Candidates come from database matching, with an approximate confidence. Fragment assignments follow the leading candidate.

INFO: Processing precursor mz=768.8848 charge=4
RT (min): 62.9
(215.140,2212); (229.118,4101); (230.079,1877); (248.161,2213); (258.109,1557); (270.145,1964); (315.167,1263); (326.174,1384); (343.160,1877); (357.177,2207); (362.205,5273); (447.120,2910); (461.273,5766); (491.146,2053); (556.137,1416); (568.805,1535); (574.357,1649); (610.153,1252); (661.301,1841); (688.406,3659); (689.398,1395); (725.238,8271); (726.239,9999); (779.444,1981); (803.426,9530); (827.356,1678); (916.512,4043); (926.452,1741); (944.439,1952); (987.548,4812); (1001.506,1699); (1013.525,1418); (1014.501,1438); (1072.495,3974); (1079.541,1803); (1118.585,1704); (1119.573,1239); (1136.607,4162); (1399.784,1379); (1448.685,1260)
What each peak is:
  229.12 b2
  230.08 internal DN
  248.16 y2
  258.11 internal QE
  315.17 internal VNT
  326.17 internal PID
  343.16 internal IDN
  357.18 b3
  362.21 y3
  461.27 y4
  574.36 y5
  688.41 y6
  803.43 y7
  916.51 y8
  944.44 b8
  987.55 y9
  1072.50 b9
  1118.59 y10
Top hit: DIQENTKDQPIDVKDNTMAIDNIVNTK
Conf.: confident
Monoisotopic mass: 3071.5081 Da
Precursor error: +0.6 ppm
Matched intensity: 52%
Cleavages seen: 13 of 26
Precursor neutral mass: 3071.510 Da

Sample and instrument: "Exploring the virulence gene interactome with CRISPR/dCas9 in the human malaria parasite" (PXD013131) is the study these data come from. The sample derives from Plasmodium falciparum 3D7. Recorded for this sample: strain: 3D7. The protease here was trypsin. Precursors were fragmented using HCD; instrument: Q Exactive HF-X.